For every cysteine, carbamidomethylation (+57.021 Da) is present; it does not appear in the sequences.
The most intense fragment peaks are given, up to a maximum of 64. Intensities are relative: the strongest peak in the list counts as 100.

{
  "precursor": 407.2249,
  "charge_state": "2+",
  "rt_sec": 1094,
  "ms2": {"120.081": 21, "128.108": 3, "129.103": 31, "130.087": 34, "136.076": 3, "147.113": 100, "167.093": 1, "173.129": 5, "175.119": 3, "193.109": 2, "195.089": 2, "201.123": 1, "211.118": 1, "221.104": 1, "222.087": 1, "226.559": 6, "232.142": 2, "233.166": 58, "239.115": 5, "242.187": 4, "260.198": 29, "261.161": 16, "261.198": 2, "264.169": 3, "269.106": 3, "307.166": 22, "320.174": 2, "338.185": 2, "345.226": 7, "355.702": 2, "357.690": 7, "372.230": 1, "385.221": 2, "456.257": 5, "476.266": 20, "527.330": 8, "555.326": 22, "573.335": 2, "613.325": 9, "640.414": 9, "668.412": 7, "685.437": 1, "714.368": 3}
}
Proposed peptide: VTHMLGR
Chance of being right: 99%
Modified residues: none
Elemental formula: C34H60N12O9S
Backbone bonds with an ion: 6 of 6
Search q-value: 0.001
Protein's organism: Fervidobacterium pennivorans
Observed mass: 812.435 Da
Residues whose order the peaks leave open: none
Matched peaks:
| m/z | ion |
|---|---|
| 173.13 | a2 |
| 175.12 | y1 |
| 201.12 | b2 |
| 232.14 | y2 |
| 307.17 | y5++ |
| 320.17 | b6++ |
| 338.19 | b3 |
| 345.23 | y3 |
| 357.69 | y6++ |
| 476.27 | y4 |
| 613.33 | y5 |
| 714.37 | y6 |

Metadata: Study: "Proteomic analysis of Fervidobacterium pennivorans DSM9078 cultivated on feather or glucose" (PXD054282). Taxonomy: Fervidobacterium pennivorans DSM 9078. Sample details: strain: DSM 9078; genome: CP003260. Digestion protease: trypsin. Note that the instrument was Orbitrap Exploris 480.